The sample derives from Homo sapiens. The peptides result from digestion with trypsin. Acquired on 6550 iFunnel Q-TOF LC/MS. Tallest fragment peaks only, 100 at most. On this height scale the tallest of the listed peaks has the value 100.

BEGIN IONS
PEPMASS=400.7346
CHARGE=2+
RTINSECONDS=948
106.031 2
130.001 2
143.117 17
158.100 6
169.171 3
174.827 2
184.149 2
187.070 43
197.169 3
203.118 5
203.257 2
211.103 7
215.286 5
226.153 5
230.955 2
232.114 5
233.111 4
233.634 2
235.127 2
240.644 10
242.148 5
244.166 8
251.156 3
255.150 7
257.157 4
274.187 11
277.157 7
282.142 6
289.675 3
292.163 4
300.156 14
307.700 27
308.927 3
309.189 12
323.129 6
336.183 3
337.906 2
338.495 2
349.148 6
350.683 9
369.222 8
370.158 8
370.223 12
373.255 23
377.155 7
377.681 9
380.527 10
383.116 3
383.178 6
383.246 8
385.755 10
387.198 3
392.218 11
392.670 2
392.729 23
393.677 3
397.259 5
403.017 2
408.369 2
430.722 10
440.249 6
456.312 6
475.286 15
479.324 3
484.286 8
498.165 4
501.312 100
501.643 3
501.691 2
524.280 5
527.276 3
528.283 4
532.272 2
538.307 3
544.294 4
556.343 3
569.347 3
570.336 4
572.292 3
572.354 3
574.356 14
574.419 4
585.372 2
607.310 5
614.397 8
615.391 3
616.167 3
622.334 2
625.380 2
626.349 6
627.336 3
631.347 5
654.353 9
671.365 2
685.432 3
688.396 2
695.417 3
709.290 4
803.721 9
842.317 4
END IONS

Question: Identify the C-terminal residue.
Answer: R, that is, arginine.

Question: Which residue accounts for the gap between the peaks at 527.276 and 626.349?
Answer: With a residue mass of 99.068, valine (V) matches the gap of 99.073.

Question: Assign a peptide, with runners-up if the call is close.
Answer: DAIQVVR
Est. probability: 99%
Close rivals: n/a

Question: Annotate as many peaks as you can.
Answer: 187.070 (b2), 251.156 (y4^2), 257.157 (y2-NH3), 274.187 (y2), 282.142 (b3-H2O), 300.156 (b3), 307.700 (y5^2), 373.255 (y3), 392.218 (precursor-NH3^2), 484.286 (y4-NH3), 501.312 (y4), 527.276 (b5), 614.397 (y5), 626.349 (b6), 685.432 (y6)

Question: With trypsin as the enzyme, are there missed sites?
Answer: None were missed.

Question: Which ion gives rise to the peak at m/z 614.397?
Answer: The peak at m/z 614.397 is y5: the last 5 residues (IQVVR), charge 1+.

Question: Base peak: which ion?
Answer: Peak m/z 501.312 -> y4: the last 4 residues (QVVR), charge 1+.

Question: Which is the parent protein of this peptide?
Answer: Signal recognition particle subunit SRP68 (SRP68, Q9UHB9), residues 346 to 352.